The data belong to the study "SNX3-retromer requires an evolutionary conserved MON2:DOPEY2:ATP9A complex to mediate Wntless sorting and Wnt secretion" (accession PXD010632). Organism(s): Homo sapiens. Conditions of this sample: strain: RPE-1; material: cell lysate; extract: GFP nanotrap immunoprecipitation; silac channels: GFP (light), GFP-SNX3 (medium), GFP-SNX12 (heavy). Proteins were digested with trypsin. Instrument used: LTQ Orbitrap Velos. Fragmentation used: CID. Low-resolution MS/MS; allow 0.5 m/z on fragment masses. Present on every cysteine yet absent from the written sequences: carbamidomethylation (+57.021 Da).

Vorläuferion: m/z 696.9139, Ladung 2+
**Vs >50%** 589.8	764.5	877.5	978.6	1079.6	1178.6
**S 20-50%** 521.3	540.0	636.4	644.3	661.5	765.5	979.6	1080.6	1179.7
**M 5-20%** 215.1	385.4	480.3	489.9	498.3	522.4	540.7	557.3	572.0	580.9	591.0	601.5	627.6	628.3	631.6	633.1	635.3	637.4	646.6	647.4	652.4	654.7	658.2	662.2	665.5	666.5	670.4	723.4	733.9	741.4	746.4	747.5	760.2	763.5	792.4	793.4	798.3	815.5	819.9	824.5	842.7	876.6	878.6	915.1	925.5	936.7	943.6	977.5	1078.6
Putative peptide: TIVTTLQDSIR(+10)K(+8)
Match probability: 0.99
Lower-ranked matches: -
Molecular formula: C47[13C]12H107N11[15N]6O20 | Monoisotopic mass: 1391.8103 Da | Precursor mass error: +2.1 ppm | Explained intensity: 58% | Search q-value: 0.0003 | Protein match: Thrombospondin-1 (THBS1, P07996) | Location: 289-300 | Organism: Homo sapiens
Fragment ions:
  215.1 b_2
  489.9 y_8^2
  498.3 b_5-18
  521.3 y_4
  522.4 y_4+i
  589.8 y_10^2
  601.5 a_6
  636.4 y_5
  637.4 y_5+i
  646.6 y_11^2
  746.4 y_6-18
  764.5 y_6
  765.5 y_6+i
  877.5 y_7
  878.6 y_7+i
  978.6 y_8
  979.6 y_8+i
  1079.6 y_9
  1080.6 y_9+i
  1178.6 y_10
  1179.7 y_10+i